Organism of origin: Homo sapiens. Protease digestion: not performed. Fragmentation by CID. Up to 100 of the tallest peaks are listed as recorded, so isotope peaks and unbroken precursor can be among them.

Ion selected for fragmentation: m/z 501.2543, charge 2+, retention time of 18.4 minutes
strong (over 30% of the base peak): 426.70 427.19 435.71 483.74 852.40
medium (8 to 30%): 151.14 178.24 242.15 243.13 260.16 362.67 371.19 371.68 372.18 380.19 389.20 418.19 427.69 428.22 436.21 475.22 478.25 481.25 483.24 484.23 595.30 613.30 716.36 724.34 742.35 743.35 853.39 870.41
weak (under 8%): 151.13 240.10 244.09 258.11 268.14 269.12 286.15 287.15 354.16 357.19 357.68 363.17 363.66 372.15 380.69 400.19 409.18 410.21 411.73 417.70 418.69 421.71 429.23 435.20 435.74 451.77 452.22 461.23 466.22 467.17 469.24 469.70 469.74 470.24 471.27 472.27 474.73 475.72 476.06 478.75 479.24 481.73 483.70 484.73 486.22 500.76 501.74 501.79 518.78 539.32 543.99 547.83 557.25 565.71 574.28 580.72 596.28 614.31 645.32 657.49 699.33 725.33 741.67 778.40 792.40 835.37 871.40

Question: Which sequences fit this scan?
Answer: ERAAANEQL
Certainty: very high, 99%
Lower-ranked matches: nothing close

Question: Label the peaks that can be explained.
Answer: b8++ at 435.71; b8-NH3++ at 427.19; b8-H2O++ at 426.70; b8-H2O at 852.40; b8++ M+1 at 436.21; b7 at 742.35; b6 at 613.30; b7-H2O++ at 362.67; b7-H2O at 724.34; b4 at 428.22; b6-H2O at 595.30; b8 at 870.41; b5-H2O at 481.25; y2-H2O at 242.15; y3-H2O at 371.19; b7++ at 371.68; b8-H2O M+1 at 853.39; y2 at 260.16; b7++ M+1 at 372.18; y7 at 716.36; y2-NH3 at 243.13; b8-NH3++ M+1 at 427.69; b7 M+1 at 743.35; y3 at 389.20; int EQ-H2O at 240.10; y5 at 574.28; b2 at 286.15; b4-H2O at 410.21; b6-NH3 at 596.28; int NEQ at 372.15; b7-H2O++ M+1 at 363.17; b8 M+1 at 871.40; y4-NH3 at 486.22; b2-NH3 at 269.12; int EQ at 258.11; b2-H2O at 268.14; b3 at 357.19; y5-NH3 at 557.25; b4 M+1 at 429.23; int NE at 244.09; b6 M+1 at 614.31; y6 at 645.32; b2 M+1 at 287.15; y7-NH3 at 699.33

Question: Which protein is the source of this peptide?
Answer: MICOS complex subunit MIC19 (CHCHD3, Q9NX63), residues 94 to 102.

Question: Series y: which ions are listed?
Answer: y2, y3, y5, y6 and y7.

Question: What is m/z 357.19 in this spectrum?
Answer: The ion observed at m/z 357.19 is b3. It represents the first 3 residues (ERA), charge 1+.